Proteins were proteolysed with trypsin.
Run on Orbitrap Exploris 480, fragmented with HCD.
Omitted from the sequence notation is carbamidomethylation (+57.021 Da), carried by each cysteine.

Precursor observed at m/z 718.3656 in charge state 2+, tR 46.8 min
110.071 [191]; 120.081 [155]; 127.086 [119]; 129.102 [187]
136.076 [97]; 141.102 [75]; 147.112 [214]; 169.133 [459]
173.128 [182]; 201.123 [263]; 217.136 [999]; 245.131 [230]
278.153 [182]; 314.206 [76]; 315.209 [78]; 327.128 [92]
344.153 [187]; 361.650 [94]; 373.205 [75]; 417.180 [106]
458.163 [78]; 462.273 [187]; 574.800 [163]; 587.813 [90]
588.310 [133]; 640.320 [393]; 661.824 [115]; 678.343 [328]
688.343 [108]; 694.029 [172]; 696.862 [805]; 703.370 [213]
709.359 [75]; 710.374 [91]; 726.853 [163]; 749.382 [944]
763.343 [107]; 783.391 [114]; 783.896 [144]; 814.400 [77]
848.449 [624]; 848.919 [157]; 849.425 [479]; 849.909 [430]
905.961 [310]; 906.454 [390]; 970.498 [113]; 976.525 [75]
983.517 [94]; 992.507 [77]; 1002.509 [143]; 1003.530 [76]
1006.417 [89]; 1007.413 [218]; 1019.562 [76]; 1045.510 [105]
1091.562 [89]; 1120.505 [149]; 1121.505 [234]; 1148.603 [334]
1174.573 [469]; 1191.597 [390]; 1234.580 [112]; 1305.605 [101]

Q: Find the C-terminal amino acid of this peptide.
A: Lysine, written K.

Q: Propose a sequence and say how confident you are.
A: IMGDK[+43.0058]VASEALMK, high

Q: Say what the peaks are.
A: 147.112 = y(1), 278.153 = y(2), 462.273 = y(4), 678.343 = y(6), 749.382 = y(7), 848.449 = y(8), 1019.562 = y(9), 1191.597 = y(11), 661.824 = y(12)^2, 245.131 = b(2), 417.180 = b(4), 1045.510 = b(10), 129.102 = y(1)-H2O, 1174.573 = y(11)-NH3, 1305.605 = y(12)-NH3, 217.136 = a(2), 709.359 = precursor-H2O^2, 344.153 = internal-GDK[+43.0058]